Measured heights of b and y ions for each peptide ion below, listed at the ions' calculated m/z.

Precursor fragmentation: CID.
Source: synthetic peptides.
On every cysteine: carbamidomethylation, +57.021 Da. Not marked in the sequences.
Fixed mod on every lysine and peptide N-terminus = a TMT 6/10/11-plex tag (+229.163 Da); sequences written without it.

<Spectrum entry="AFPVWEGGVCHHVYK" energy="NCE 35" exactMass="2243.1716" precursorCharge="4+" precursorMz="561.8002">
<mz_values>301.207 376.276 410.220 429.227 448.276 456.766 472.241 534.268 536.264 539.339 545.328 614.827 638.407 643.337 644.397 648.664 707.859 775.466 800.898 803.893 830.476 850.432 959.519</mz_values>
<intensity_values>1 3 2 9 17 2 7 42 2 7 2 11 3 100 82 1 40 2 34 4 10 1 2</intensity_values>
<ion>"b(1)" "y(1)" "y(8)+++" "y(9)+++" "b(2)" "y(5)++" "y(10)+++" "y(11)+++" "b(12)+++" "y(2)" "b(3)" "y(8)++" "y(3)" "y(9)++" "b(4)" "y(14)+++" "y(10)++" "y(4)" "y(11)++" "b(12)++" "b(5)" "y(12)++" "b(6)"</ion>
</Spectrum>

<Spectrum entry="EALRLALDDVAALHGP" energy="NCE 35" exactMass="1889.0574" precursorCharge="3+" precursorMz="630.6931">
<mz_values>310.151 350.221 423.235 442.282 494.272 498.824 543.334 556.337 565.309 596.322 613.851 663.385 664.378 699.435 734.422 779.405 790.964 859.494 1580.921</mz_values>
<intensity_values>5 1 1 1 1 3 2 20 5 3 23 9 5 22 93 4 100 12 1</intensity_values>
<ion>"y(3)" "b(4)++" "y(4)" "b(6)++" "y(5)" "b(7)++" "b(3)" "b(8)++" "y(6)" "y(12)++" "b(9)++" "b(10)++" "y(7)" "b(4)" "b(12)++" "y(8)" "b(13)++" "b(14)++" "b(13)"</ion>
</Spectrum>

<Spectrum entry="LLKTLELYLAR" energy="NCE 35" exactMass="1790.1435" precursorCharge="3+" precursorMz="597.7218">
<mz_values>175.119 343.254 359.240 407.302 456.338 457.826 514.368 522.303 578.889 635.388 668.414 716.963 724.956 764.430 773.505 809.023 877.514 978.562</mz_values>
<intensity_values>4 9 1 12 6 21 15 4 48 100 15 78 37 13 40 22 6 7</intensity_values>
<ion>"y(1)" "b(1)" "y(3)" "b(3)++" "b(2)" "b(4)++" "b(5)++" "y(4)" "b(6)++" "y(5)" "y(9)++" "b(8)++" "y(10)++" "y(6)" "b(9)++" "b(10)++" "y(7)" "y(8)"</ion>
</Spectrum>

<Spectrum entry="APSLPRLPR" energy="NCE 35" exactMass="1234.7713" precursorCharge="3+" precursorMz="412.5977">
<mz_values>175.119 272.172 301.207 319.708 376.250 385.256 398.260 419.767 426.269 468.293 482.811 485.292 531.337 541.357 598.376 638.410</mz_values>
<intensity_values>11 12 25 22 6 22 12 1 32 83 18 100 25 65 43 6</intensity_values>
<ion>"y(1)" "y(2)" "b(1)" "y(5)++" "y(6)++" "y(3)" "b(2)" "y(7)++" "b(6)++" "y(8)++" "b(7)++" "b(3)" "b(8)++" "y(4)" "b(4)" "y(5)"</ion>
</Spectrum>

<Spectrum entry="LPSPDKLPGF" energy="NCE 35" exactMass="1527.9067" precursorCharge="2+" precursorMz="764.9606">
<mz_values>320.160 343.254 433.245 440.307 501.795 527.339 545.311 548.842 593.837 605.384 624.392 653.910 682.421 739.419 790.502 905.529 1002.582 1089.614 1096.677 1186.667 1209.761</mz_values>
<intensity_values>6 57 2 1 11 9 1 27 21 60 2 7 58 44 38 2 12 4 2 100 8</intensity_values>
<ion>"y(3)" "b(1)" "y(4)" "b(2)" "y(7)++" "b(3)" "y(8)++" "b(6)++" "y(9)++" "b(7)++" "b(4)" "b(8)++" "b(9)++" "b(5)" "y(5)" "y(6)" "y(7)" "y(8)" "b(6)" "y(9)" "b(7)"</ion>
</Spectrum>

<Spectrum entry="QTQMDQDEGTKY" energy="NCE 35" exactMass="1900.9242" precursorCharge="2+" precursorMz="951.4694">
<mz_values>358.229 459.276 539.339 587.335 640.387 697.408 718.376 826.451 833.402 860.932 941.478 961.461 1069.536 1076.488 1184.563 1205.531 1262.552 1315.604 1363.600 1443.662 1544.710</mz_values>
<intensity_values>13 8 10 15 5 35 11 73 100 42 6 7 56 75 19 25 5 16 8 5 20</intensity_values>
<ion>"b(1)" "b(2)" "y(2)" "b(3)" "y(3)" "y(4)" "b(4)" "y(5)" "b(5)" "b(11)++" "y(6)" "b(6)" "y(7)" "b(7)" "y(8)" "b(8)" "b(9)" "y(9)" "b(10)" "y(10)" "y(11)"</ion>
</Spectrum>